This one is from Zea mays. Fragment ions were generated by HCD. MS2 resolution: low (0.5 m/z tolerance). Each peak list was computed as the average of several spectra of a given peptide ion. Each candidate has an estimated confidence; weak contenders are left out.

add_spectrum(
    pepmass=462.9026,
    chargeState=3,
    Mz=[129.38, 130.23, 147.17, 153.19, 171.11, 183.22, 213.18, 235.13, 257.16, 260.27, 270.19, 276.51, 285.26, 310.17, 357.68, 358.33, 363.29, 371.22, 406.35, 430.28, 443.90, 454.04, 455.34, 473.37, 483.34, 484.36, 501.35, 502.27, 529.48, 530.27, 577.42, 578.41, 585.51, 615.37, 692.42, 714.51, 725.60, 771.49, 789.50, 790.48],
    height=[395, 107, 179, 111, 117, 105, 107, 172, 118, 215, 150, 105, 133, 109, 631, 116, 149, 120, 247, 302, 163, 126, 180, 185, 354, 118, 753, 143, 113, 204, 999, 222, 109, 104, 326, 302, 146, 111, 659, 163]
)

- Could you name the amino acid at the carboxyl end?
  Lysine, K.

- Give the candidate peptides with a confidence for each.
  KVEGSPPDGMELK (prob. 99%)

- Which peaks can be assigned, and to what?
  147.17 is y1, 260.27 is y2, 577.42 is y5, 692.42 is y6, 789.50 is y7, 443.90 is y8^2+, 501.35 is b5, 771.49 is y7-H2O, 483.34 is b5-H2O, 473.37 is a5, 502.27 is b5 iso1, 578.41 is y5 iso1, 790.48 is y7 iso1

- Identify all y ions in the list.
  y1, y2, y5, y6, y7 and y8.